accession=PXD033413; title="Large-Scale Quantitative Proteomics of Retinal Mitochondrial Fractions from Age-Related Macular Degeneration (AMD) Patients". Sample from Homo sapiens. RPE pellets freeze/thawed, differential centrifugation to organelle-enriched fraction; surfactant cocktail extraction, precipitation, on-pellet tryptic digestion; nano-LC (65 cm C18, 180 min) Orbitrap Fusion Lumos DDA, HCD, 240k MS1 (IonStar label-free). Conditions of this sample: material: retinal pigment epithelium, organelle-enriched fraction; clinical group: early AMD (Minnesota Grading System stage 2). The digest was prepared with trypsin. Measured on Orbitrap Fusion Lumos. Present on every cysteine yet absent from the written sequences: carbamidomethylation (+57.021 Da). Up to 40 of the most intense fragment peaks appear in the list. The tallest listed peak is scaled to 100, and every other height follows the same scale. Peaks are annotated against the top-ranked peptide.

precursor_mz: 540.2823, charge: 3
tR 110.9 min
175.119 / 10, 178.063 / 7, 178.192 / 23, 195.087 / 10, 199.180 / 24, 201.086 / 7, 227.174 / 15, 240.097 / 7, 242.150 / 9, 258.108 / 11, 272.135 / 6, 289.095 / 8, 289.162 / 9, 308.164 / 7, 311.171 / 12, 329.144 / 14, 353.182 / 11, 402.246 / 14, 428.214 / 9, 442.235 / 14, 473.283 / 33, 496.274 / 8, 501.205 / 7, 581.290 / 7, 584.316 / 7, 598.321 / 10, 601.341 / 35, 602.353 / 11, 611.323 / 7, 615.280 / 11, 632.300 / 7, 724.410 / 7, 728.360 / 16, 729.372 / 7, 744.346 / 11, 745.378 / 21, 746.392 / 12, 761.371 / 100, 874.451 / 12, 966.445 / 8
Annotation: 175.119 is y1 +R, 289.162 is y2 +N, 402.246 is y3 +L, 473.283 is y4 +A, 601.341 is y5 +Q, 761.371 is y6 +C, 874.451 is y7 +I, 227.174 is b2 +LL, 598.321 is b6, 272.135 is y2-NH3, 584.316 is y5-NH3, 744.346 is y6-NH3, 581.290 is b6-NH3, 728.360 is b7-NH3, 199.180 is a2, 201.086 is int(EA), 240.097 is int(EAG-H2O), 258.108 is int(EAG), 289.095 is int(CQ)
Putative peptide: LLEAGNFICQALNR
Confidence: firm
Could also be: none found
Molecular formula: C70H115N21O21S
Explained intensity: 61%
Cleavages seen: 9 of 13
Protein match: Hydroxymethylglutaryl-CoA lyase, mitochondrial (HMGCL, P35914)
Species: Homo sapiens
Precursor neutral mass: 1617.825 Da
Order taken from the database: E3-N6